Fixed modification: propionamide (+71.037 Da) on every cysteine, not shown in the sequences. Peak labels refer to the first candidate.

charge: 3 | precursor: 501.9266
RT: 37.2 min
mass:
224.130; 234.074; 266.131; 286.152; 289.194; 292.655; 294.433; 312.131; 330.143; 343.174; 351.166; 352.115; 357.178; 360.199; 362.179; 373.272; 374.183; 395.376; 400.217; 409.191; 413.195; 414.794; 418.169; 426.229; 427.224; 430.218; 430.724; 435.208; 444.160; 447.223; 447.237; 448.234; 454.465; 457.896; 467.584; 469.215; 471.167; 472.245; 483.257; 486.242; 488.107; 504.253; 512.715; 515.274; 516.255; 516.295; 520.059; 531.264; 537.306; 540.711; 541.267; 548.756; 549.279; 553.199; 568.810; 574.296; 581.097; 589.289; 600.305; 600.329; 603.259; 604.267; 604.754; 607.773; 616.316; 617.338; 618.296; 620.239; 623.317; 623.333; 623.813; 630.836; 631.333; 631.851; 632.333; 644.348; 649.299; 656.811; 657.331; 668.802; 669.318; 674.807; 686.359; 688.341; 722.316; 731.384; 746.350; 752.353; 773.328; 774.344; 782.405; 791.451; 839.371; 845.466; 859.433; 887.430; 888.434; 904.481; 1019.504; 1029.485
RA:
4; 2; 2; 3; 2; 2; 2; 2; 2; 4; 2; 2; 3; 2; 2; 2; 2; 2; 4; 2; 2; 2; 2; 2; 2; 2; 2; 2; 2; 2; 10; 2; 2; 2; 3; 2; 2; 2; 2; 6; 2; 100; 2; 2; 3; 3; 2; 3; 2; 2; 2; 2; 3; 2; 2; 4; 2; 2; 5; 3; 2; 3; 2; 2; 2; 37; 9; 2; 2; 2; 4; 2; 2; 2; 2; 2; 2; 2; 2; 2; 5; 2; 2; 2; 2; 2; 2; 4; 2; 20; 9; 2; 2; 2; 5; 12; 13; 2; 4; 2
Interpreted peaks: 360.199 is y3 +GQR, 447.237 is y4 +S, 504.253 is y5 +G, 617.338 is y6 +I, 904.481 is y8 +CL, 1019.504 is y9 +D, 574.296 is y10++ +K, 630.836 is y11++ +I, 688.341 is y12++ +D, 357.178 is b4, 600.305 is b6 +KD, 774.344 is b7 +C, 887.430 is b8 +L, 286.152 is y2-NH3, 343.174 is y3-NH3, 486.242 is y5-H2O, 435.208 is b8-H2O++, 656.811 is b13-NH3++, 746.350 is a7, 859.433 is a8, 330.143 is int(GSGQ), 531.264 is int(IKDC), 631.333 is y11++ iso1, 888.434 is b8 iso1
Hits:
- GADIKDCLIGSGQR - 99%
Chemical formula: C61H106N20O22S
Calculated mass: 1502.7511 Da
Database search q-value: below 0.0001
Neutral mass: 1502.758 Da
Order not shown by the fragments: G1-A2, G12-R14

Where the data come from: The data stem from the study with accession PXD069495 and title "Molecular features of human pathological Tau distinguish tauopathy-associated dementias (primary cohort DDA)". Source organism: Homo sapiens. Pathological Tau was isolated from post-mortem brains of people with different tauopathies (Alzheimer disease, familial AD, chronic traumatic encephalopathy, corticobasal degeneration, Pick's disease, progressive supranuclear palsy, dementia with Lewy bodies) and healthy controls to map disease-specific post-translational modifications. This subset holds data-dependent acquisition runs of sarkosyl-insoluble Tau fractions from Alzheimer disease and chronic traumatic encephalopathy cases. Digestion was done with trypsin. Instrument for these spectra: timsTOF Pro.